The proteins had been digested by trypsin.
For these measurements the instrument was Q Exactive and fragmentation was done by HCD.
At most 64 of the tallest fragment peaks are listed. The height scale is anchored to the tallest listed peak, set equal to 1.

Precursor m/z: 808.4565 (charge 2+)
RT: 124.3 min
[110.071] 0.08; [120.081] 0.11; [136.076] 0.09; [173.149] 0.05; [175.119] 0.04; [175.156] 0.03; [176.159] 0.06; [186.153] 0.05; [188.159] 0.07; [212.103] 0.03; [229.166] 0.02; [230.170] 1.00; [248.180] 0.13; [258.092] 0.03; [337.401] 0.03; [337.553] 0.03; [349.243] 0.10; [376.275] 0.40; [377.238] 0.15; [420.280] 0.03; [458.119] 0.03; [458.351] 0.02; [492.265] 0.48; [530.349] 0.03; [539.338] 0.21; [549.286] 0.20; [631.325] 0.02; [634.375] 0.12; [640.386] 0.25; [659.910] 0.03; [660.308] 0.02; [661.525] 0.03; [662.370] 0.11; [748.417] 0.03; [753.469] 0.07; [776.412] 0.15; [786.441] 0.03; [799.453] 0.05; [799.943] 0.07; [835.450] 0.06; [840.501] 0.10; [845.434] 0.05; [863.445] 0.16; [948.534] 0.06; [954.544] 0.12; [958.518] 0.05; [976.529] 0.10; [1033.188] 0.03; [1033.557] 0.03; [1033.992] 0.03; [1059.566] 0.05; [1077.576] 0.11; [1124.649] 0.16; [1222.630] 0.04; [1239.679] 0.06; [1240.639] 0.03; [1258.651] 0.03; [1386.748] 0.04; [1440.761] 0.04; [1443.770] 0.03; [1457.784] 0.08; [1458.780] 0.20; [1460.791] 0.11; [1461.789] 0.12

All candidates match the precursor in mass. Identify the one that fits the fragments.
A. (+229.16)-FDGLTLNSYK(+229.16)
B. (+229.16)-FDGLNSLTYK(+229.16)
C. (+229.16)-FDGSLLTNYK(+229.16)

Selected: B, (+229.16)-FDGLNSLTYK(+229.16). Matched b and y ions per candidate: 11 for A, 17 for B and 9 for C.

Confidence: 0.99
Peak assignments: 376.275 = y1 | 539.338 = y2 | 640.386 = y3 | 753.469 = y4 | 840.501 = y5 | 954.544 = y6 | 1124.649 = y8 | 1239.679 = y9 | 377.238 = b1 | 492.265 = b2 | 549.286 = b3 | 662.370 = b4 | 776.412 = b5 | 863.445 = b6 | 976.529 = b7 | 1077.576 = b8 | 1240.639 = b9 | 845.434 = b6-H2O | 958.518 = b7-H2O | 1059.566 = b8-H2O | 1222.630 = b9-H2O | 349.243 = a1 | 634.375 = a4 | 748.417 = a5 | 835.450 = a6 | 948.534 = a7 | 799.453 = precursor-H2O(2+) | 799.943 = precursor-NH3(2+) | 120.081 = immonium F | 136.076 = immonium Y | 230.170 = cleaved tag